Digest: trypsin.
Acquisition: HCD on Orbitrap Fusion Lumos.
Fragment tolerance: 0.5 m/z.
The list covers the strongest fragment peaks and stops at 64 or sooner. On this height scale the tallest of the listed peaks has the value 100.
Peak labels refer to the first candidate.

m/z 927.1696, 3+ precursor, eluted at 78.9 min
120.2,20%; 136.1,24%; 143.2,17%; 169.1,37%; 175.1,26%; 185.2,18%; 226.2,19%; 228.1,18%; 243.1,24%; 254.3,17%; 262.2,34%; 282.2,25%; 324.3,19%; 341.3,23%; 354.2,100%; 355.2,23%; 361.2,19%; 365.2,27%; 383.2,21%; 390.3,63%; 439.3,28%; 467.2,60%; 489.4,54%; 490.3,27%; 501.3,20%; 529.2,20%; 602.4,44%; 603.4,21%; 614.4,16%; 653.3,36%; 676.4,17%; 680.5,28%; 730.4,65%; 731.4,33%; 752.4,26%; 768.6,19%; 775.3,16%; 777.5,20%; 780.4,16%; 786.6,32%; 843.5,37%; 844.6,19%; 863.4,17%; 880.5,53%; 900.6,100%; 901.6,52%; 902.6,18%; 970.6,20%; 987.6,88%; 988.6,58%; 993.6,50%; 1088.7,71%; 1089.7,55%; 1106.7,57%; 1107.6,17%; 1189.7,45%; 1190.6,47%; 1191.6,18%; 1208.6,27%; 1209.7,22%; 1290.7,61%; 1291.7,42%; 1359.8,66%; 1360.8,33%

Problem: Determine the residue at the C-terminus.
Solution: It is arginine (R).

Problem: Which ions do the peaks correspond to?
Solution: y1 +R (175.1), y2 +S (262.2), y3 +Q (390.3), y4 +V (489.4), y5 +L (602.4), y6 +Q (730.4), y7 +L (843.5), y8 +G (900.6), y9 +S (987.6), y10 +T (1088.7), y11 +T (1189.7), y12 +T (1290.7), y15^2 +PAI (786.6), b6 (529.2), b7 +F (676.4), b8 +T (777.5), b12 (1208.6), b13^2 +P (653.3), y9-17 (970.6), b4-18 (341.3), b12-18 (1190.6), a2 (143.2), a6 (501.3), immonium F (120.2), y5+i (603.4), y6+i (731.4), y7+i (844.6), y8+i (901.6), y9+i (988.6), b12+i (1209.7), y12+i (1291.7)

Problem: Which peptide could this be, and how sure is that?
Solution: {"GISTGLFTFGQVPAITTTSGLQLVQSR": 0.99}

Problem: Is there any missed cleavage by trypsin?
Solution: No missed cleavages.